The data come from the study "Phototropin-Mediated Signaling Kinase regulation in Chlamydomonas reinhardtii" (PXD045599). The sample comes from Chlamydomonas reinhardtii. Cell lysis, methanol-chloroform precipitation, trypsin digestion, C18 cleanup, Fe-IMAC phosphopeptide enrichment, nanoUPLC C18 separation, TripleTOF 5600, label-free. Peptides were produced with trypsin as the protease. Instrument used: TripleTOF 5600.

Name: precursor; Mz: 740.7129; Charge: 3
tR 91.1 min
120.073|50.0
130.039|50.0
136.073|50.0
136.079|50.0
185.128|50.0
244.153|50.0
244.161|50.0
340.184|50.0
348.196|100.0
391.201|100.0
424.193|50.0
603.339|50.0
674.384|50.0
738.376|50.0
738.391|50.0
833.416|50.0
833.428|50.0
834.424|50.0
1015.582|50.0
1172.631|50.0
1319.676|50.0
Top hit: ALGHPELDPLEFYAYIM[+15.9949]PK
Probability: 90%
Calculated mass: 2219.0973 Da
Mass error: +8.8 ppm
Cleavages seen: 6 of 18
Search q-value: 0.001
Source protein: Uncharacterized protein (CHLRE_07g339700v5, A8ITJ3)
Residues: 149-167
Precursor neutral mass: 2219.117 Da
Residues the ladder does not order: A1-L2, G3-D8, P9-F12, A14-I16, P18-K19
Identified fragments: 391.201 = y3; 185.128 = b2; 244.161 = y2; 340.184 = internal-PEL; 424.193 = internal-YIM[+15.9949]; 674.384 = y6-CH4SO; 738.391 = y6; 833.416 = b8; 834.424 = b8 13C; 1319.676 = b12